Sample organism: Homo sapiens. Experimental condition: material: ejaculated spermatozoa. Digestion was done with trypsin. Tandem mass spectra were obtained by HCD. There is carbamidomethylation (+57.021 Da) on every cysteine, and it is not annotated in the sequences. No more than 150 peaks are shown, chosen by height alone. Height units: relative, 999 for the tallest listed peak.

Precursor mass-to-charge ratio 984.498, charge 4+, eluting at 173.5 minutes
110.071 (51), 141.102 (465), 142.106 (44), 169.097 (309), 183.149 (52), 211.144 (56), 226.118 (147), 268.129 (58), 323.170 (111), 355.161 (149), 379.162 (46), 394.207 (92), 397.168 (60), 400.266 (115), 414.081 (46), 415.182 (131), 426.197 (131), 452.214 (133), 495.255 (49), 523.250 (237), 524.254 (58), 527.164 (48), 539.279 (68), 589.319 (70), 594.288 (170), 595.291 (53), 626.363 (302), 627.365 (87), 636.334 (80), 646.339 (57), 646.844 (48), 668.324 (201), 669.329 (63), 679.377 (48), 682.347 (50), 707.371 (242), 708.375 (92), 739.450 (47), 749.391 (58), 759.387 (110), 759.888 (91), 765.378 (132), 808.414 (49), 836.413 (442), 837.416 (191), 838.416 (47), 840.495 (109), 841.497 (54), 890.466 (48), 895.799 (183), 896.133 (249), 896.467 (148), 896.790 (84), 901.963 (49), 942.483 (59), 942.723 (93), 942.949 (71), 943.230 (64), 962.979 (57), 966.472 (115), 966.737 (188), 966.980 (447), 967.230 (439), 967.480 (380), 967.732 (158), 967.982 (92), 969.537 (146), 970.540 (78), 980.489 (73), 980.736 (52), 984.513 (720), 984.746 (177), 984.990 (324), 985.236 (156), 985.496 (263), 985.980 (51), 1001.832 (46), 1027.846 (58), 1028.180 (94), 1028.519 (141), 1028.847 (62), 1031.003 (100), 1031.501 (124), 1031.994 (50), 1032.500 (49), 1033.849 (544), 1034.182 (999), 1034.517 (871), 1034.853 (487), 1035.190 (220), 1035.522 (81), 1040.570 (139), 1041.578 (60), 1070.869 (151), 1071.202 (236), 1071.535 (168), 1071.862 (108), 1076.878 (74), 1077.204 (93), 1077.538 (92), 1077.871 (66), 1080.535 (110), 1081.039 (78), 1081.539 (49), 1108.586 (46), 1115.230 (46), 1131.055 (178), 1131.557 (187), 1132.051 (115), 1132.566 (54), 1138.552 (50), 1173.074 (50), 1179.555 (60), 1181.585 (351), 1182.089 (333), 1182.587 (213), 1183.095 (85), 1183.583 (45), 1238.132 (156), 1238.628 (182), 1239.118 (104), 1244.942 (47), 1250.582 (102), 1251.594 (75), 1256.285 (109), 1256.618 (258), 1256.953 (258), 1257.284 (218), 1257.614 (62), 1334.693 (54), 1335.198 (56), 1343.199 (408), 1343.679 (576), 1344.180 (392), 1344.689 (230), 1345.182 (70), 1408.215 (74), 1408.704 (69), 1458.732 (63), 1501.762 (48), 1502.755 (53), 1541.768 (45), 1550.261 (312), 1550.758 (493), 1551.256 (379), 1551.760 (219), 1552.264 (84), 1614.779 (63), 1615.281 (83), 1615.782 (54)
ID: APPQEALEPSTEPLLTTVEEREPENHAETLPEKPR
Posterior probability: 98%
Modifications: none | Matched intensity: 72% | Cleavages seen: 25 of 34 | Organism: Homo sapiens | Residues whose order the peaks leave open: P3-Q4, S10-E12, P13-L14, R21-E22, P23-E24, P31-E32, K33-R35
Labelled peaks: 110.071 (imm(H)) | 141.102 (a2) | 142.106 (a2 iso1) | 169.097 (b2) | 183.149 (internal PL-CO) | 211.144 (internal PL) | 226.118 (internal PQ) | 323.170 (internal PPQ) | 355.161 (internal PQE) | 394.207 (b4) | 400.266 (y3) | 415.182 (internal EPST) | 426.197 (internal PQEA) | 452.214 (internal PPQE) | 495.255 (a5) | 523.250 (b5) | 524.254 (b5 iso1) | 539.279 (internal PQEAL) | 589.319 (y10++) | 594.288 (b6) | 595.291 (b6 iso1) | 626.363 (y5) | 627.365 (y5 iso1) | 636.334 (internal PPQEAL) | 646.339 (y11++) | 646.844 (y11++ iso1) | 668.324 (internal PQEALE) | 669.329 (internal PQEALE iso1) | 679.377 (a7) | 707.371 (b7) | 708.375 (b7 iso1) | 739.450 (y6) | 759.387 (y13++) | 759.888 (y13++ iso1) | 808.414 (a8) | 836.413 (b8) | 837.416 (b8 iso1) | 838.416 (b8 iso2) | 840.495 (y7) | 841.497 (y7 iso1) | 895.799 (y23+++) | 896.133 (y23+++ iso1) | 896.467 (y23+++ iso2) | 901.963 (y15++) | 966.472 (y16++) | 966.737 (y34++++) | 966.980 (y34++++ iso1) | 967.230 (y34++++ iso2) | 967.480 (y34++++ iso3) | 969.537 (y8) | 970.540 (y8 iso1) | 1031.003 (y17++) | 1031.501 (y17++ iso1) | 1031.994 (y17++ iso2) | 1032.500 (y17++ iso3) | 1033.849 (y27+++) | 1034.182 (y27+++ iso1) | 1034.517 (y27+++ iso2) | 1034.853 (y27+++ iso3) | 1040.570 (y9) | 1041.578 (y9 iso1) | 1076.878 (y28+++) | 1077.204 (y28+++ iso1) | 1077.538 (y28+++ iso2) | 1077.871 (y28+++ iso3) | 1080.535 (y18++) | 1081.039 (y18++ iso1) | 1081.539 (y18++ iso2) | 1131.055 (y19++) | 1131.557 (y19++ iso1) | 1132.051 (y19++ iso2) | 1173.074 (y20-NH3++) | 1181.585 (y20++) | 1182.089 (y20++ iso1) | 1182.587 (y20++ iso2) | 1183.095 (y20++ iso3) | 1238.132 (y21++) | 1238.628 (y21++ iso1) | 1250.582 (b12) | 1251.594 (b12 iso1) | 1256.285 (y33+++) | 1256.618 (y33+++ iso1) | 1256.953 (y33+++ iso2) | 1257.284 (y33+++ iso3) | 1334.693 (y23-NH3++) | 1335.198 (y23-NH3++ iso1) | 1343.199 (y23++) | 1501.762 (y26++) | 1541.768 (y27-NH3++) | 1550.261 (y27++) | 1550.758 (y27++ iso1) | 1551.256 (y27++ iso2) | 1551.760 (y27++ iso3) | 1614.779 (y28++) | 1615.281 (y28++ iso1) | 1615.782 (y28++ iso2)